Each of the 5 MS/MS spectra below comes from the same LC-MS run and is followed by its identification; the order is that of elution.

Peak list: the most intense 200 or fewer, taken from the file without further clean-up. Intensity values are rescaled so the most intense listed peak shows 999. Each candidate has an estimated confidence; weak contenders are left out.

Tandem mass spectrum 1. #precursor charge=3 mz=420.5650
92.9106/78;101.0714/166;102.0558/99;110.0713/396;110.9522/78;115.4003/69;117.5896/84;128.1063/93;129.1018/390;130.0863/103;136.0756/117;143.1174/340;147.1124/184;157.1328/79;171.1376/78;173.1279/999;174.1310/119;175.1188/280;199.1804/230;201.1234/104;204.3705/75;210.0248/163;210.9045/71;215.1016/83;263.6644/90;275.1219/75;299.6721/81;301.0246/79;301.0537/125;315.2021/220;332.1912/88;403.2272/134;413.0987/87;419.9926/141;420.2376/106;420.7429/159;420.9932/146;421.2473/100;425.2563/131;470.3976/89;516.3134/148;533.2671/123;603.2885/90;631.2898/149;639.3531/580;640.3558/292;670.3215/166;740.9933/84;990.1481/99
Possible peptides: {"GLEHGHILAGQK": "90%"}
Bonds covered: 5 of 11; Protein: phenylalanine--tRNA ligase (pheT, A0A0K2G731); Location: 191-202; Taxon: Nitrospira moscoviensis; Measured neutral mass: 1258.673 Da
Peak labels: 101.0714 (immonium Q), 102.0558 (immonium E), 110.0713 (immonium H), 129.1018 (y1-H2O), 130.0863 (y1-NH3), 143.1174 (a2), 147.1124 (y1), 315.2021 (y6++), 332.1912 (y3), 403.2272 (y4), 516.3134 (y5), 631.2898 (b6)

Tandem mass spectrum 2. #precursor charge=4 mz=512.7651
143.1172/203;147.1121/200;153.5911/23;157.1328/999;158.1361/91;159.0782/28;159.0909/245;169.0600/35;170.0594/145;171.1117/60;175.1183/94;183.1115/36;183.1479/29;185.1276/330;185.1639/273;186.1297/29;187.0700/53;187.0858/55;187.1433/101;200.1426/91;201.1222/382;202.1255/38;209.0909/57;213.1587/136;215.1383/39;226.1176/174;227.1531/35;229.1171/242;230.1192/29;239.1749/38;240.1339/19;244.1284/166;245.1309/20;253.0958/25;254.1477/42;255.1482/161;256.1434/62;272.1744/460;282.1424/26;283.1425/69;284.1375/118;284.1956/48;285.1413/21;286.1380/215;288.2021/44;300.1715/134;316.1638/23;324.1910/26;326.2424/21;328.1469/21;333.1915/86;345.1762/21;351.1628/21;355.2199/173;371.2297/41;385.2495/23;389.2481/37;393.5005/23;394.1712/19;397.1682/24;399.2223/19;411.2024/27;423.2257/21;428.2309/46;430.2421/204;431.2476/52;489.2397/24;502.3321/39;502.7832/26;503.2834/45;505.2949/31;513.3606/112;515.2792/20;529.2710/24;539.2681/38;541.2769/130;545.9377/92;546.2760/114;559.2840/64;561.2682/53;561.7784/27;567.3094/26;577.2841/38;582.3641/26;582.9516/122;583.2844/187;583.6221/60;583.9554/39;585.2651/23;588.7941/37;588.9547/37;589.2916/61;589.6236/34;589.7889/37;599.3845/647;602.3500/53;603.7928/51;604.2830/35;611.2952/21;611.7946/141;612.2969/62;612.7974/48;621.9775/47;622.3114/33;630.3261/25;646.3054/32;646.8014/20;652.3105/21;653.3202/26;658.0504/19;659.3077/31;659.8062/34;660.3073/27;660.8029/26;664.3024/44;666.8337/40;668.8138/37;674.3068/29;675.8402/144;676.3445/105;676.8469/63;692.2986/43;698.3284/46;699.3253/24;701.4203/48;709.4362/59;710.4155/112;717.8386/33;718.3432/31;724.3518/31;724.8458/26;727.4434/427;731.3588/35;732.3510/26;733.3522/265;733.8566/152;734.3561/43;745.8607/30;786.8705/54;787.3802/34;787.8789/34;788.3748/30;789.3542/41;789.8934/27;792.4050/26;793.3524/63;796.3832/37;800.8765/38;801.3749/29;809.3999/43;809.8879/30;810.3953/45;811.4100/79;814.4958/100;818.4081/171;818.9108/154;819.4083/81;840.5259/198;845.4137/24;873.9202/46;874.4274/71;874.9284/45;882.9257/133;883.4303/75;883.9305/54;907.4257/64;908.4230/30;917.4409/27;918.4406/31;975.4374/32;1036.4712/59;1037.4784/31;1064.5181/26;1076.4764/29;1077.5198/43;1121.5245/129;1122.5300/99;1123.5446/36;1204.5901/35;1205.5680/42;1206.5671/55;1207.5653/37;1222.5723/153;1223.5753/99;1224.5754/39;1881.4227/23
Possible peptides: {"ALVEGIDKTGFSRDEPWK": "99%"}
Bonds covered: 15 of 17; Measured neutral mass: 2047.031 Da
Peak labels: 147.1121 (y1), 157.1328 (a2), 158.1361 (a2 iso1), 159.0909 (immonium W), 185.1276 (b2), 186.1297 (b2 iso1), 284.1956 (b3), 286.1380 (int(VEG)), 316.1638 (y2-NH3), 333.1915 (y2), 345.1762 (int(DKT)), 399.2223 (int(LVEG)), 430.2421 (y3), 431.2476 (y3 iso1), 489.2397 (y12+++), 541.2769 (y4-H2O), 545.9377 (y14+++), 546.2760 (y14+++ iso1), 559.2840 (y4), 561.2682 (y9++), 588.9547 (y15+++), 589.2916 (y15+++ iso1), 589.6236 (y15+++ iso2), 611.7946 (y10++), 612.2969 (y10++ iso1), 612.7974 (y10++ iso2), 621.9775 (y16+++), 622.3114 (y16+++ iso1), 666.8337 (y11-H2O++), 674.3068 (y5), 675.8402 (y11++), 676.3445 (y11++ iso1), 676.8469 (y11++ iso2), 724.3518 (y12-H2O++), 733.3522 (y12++), 733.8566 (y12++ iso1), 734.3561 (y12++ iso2), 789.8934 (y13++), 809.3999 (y14-H2O++), 818.4081 (y14++), 818.9108 (y14++ iso1), 819.4083 (y14++ iso2), 873.9202 (y15-H2O++), 874.4274 (y15-H2O++ iso1), 874.9284 (y15-H2O++ iso2), 882.9257 (y15++), 883.4303 (y15++ iso1), 883.9305 (y15++ iso2), 917.4409 (y7), 918.4406 (y7 iso1), 1064.5181 (y8), 1121.5245 (y9), 1122.5300 (y9 iso1), 1205.5680 (y10-NH3), 1206.5671 (y10-NH3 iso1), 1207.5653 (y10-NH3 iso2), 1222.5723 (y10), 1223.5753 (y10 iso1), 1224.5754 (y10 iso2)

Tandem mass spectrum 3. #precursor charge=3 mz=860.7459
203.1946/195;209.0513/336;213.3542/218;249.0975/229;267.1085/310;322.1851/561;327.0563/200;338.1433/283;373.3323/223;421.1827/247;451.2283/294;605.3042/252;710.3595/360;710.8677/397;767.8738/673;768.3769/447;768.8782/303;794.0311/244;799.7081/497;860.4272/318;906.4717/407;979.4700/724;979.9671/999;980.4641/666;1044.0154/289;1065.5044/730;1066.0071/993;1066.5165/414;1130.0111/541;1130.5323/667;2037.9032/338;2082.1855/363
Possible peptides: {"LAHEATPNPDDRELDMLLSTGER": "90%"}
Bonds covered: 6 of 22; Protein: Aspartokinase (lysC, A0A0K2GIY5); Location: 53-75; Taxon: Nitrospira moscoviensis; Measured neutral mass: 2579.216 Da
Peak labels: 249.0975 (int(HE-H2O)), 267.1085 (int(HE)), 322.1851 (b3), 338.1433 (int(AHE)), 451.2283 (b4), 605.3042 (b6-H2O), 710.3595 (y12++), 710.8677 (y12++ iso1), 767.8738 (y13++), 768.3769 (y13++ iso1), 768.8782 (y13++ iso2), 906.4717 (y8), 979.4700 (y17++), 979.9671 (y17++ iso1), 980.4641 (y17++ iso2), 1065.5044 (y19++), 1066.0071 (y19++ iso1), 1066.5165 (y19++ iso2), 1130.0111 (y20++), 1130.5323 (b21-NH3++)

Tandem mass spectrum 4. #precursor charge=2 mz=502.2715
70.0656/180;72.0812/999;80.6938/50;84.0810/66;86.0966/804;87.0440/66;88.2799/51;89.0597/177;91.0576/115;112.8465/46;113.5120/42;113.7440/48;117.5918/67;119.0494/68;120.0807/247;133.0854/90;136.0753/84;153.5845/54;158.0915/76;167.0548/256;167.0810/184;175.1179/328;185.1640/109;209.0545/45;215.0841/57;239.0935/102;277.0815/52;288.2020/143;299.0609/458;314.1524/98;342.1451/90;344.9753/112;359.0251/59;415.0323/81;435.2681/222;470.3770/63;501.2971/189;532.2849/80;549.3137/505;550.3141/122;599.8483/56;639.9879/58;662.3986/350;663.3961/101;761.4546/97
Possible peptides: {"[Gln->pyro-Glu]-QMVLNFLR": "99%"}
Bonds covered: 6 of 7; Protein: Nicotinate-nucleotide--dimethylbenzimidazole phosphoribosyltransferase (cobT, A0A0K2GCC8); Location: 86-93; Taxon: Nitrospira moscoviensis; Measured neutral mass: 1002.528 Da
Peak labels: 72.0812 (immonium V), 86.0966 (immonium L/I), 120.0807 (immonium F), 158.0915 (y1-NH3), 175.1179 (y1), 215.0841 (a2), 288.2020 (y2), 314.1524 (a3), 342.1451 (b3), 435.2681 (y3), 532.2849 (y4-NH3), 549.3137 (y4), 550.3141 (y4 iso1), 662.3986 (y5), 663.3961 (y5 iso1), 761.4546 (y6)

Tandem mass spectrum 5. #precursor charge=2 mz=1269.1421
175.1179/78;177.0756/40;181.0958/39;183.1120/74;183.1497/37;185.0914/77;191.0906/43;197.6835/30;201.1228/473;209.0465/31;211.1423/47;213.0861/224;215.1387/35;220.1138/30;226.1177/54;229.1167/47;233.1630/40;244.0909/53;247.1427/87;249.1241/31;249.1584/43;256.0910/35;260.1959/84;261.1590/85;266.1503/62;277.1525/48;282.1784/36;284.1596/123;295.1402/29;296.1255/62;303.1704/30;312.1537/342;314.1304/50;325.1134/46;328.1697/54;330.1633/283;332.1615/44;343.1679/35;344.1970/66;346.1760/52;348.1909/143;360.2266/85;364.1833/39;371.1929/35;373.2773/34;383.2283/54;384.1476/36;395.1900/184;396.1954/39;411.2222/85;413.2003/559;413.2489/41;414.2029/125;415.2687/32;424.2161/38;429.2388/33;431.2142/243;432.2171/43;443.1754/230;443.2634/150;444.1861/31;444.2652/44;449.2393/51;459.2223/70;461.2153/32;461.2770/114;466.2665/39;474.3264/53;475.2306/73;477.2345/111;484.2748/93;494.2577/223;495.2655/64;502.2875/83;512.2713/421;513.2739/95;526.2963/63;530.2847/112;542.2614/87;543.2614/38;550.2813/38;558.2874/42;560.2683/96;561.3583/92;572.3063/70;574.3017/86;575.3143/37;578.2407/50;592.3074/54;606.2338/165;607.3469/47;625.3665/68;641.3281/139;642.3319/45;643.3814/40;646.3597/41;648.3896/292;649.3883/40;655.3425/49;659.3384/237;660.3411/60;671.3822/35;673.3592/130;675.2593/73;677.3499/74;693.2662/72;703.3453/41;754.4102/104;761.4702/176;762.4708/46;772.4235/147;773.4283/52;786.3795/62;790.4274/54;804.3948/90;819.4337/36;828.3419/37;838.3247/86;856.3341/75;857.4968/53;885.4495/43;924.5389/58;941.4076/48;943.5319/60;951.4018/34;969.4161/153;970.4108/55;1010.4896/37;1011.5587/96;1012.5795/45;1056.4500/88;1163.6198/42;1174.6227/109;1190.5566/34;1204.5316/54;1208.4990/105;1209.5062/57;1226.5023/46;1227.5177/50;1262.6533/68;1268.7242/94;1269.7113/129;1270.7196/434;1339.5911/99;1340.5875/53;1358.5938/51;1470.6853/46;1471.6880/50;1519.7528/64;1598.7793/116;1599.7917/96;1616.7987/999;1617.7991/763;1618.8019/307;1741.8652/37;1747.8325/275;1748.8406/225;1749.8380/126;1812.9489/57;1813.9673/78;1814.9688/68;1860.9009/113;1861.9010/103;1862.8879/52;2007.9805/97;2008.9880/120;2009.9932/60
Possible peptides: {"TVETVFLMPSEEYSYLSSTIIK": "90%"}
Bonds covered: 17 of 21; Protein: Phosphopantetheine adenylyltransferase (coaD, A0A0K2GC93); Location: 111-132; Taxon: Nitrospira moscoviensis; Measured neutral mass: 2536.270 Da
Peak labels: 183.1120 (b2-H2O), 185.0914 (int(PS)), 201.1228 (b2), 215.1387 (int(TI)), 229.1167 (int(VE)), 233.1630 (int(FL-CO)), 247.1427 (int(VF)), 249.1584 (int(YL-CO)), 260.1959 (y2), 261.1590 (int(FL)), 277.1525 (int(YL)), 312.1537 (b3-H2O), 314.1304 (int(PSE)), 330.1633 (b3), 346.1760 (int(SYL-H2O)), 348.1909 (int(TVF)), 360.2266 (int(VFL)), 364.1833 (int(SYL)), 373.2773 (y3), 413.2003 (b4-H2O), 414.2029 (b4-H2O iso1), 431.2142 (b4), 432.2171 (b4 iso1), 443.1754 (int(PSEE)), 461.2770 (int(TVFL)), 474.3264 (y4), 477.2345 (int(ETVF)), 502.2875 (a5), 512.2713 (b5-H2O), 513.2739 (b5-H2O iso1), 530.2847 (b5), 561.3583 (y5), 606.2338 (int(PSEEY)), 648.3896 (y6), 649.3883 (y6 iso1), 659.3384 (b6-H2O), 660.3411 (b6-H2O iso1), 677.3499 (b6), 693.2662 (int(PSEEYS)), 761.4702 (y7), 762.4708 (y7 iso1), 772.4235 (b7-H2O), 773.4283 (b7-H2O iso1), 790.4274 (b7), 924.5389 (y8), 1011.5587 (y9), 1174.6227 (y10), 1519.7528 (y13), 1598.7793 (y14-H2O), 1599.7917 (y14-H2O iso1), 1616.7987 (y14), 1617.7991 (y14 iso1), 1618.8019 (y14 iso2), 1747.8325 (y15), 1748.8406 (y15 iso1), 1749.8380 (y15 iso2), 1860.9009 (y16), 1861.9010 (y16 iso1), 2007.9805 (y17), 2008.9880 (y17 iso1), 2009.9932 (y17 iso2)

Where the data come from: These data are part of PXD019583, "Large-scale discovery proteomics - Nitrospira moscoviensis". Organism of origin: Nitrospira moscoviensis. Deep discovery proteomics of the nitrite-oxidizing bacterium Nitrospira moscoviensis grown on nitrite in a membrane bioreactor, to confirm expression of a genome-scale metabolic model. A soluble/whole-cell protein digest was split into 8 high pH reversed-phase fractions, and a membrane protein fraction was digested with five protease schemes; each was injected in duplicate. The sample: run type: fraction series; strain: M-1; genome: NZ_CP011801.1; material: cells; medium: NOB mineral salts medium with nitrite; setting: membrane bioreactor, steady state; extract: soluble protein fraction, high pH reversed-phase fractionated; fraction: high pH fraction 8. Protease: trypsin. Acquisition instrument: Q Exactive.